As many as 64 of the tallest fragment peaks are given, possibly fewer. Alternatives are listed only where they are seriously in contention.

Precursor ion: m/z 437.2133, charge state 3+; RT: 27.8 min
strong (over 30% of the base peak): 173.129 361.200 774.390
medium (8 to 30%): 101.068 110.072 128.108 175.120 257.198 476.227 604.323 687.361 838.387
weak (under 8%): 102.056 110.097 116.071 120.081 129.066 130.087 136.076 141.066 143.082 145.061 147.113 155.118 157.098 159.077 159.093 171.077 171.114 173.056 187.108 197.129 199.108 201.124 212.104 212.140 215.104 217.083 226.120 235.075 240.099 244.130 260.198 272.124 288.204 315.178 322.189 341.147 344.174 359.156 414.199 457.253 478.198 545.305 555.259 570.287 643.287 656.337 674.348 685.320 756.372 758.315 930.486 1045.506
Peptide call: TVDGVSM(+15.99)KDWR - 99%
PTMs: oxidation on M7
Theoretical neutral mass: 1308.6132 Da
Precursor error: +3.7 ppm
Intensity explained: 66%
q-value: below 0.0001
Marked peaks: 175.12 is y1; 361.20 is y2; 476.23 is y3; 604.32 is y4; 838.39 is y6; 555.26 is y9²⁺; 201.12 is b2; 344.17 is y2-NH3; 687.36 is y5-CH4SO; 774.39 is y6-CH4SO; 930.49 is y8-CH4SO; 1045.51 is y9-CH4SO; 173.13 is a2; 145.06 is internal DG-CO; 157.10 is internal GV; 173.06 is internal DG; 187.11 is internal VS; 215.10 is internal VD; 235.08 is internal SM(+15.99); 244.13 is internal KD; 272.12 is internal VDG; 359.16 is internal DGVS; 478.20 is internal SM(+15.99)KD; 159.09 is imm. W

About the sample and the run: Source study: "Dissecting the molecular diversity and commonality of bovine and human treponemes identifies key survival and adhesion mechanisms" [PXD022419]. Experimental condition: material: cell pellet. The sample was digested using trypsin. Spectra from Q Exactive.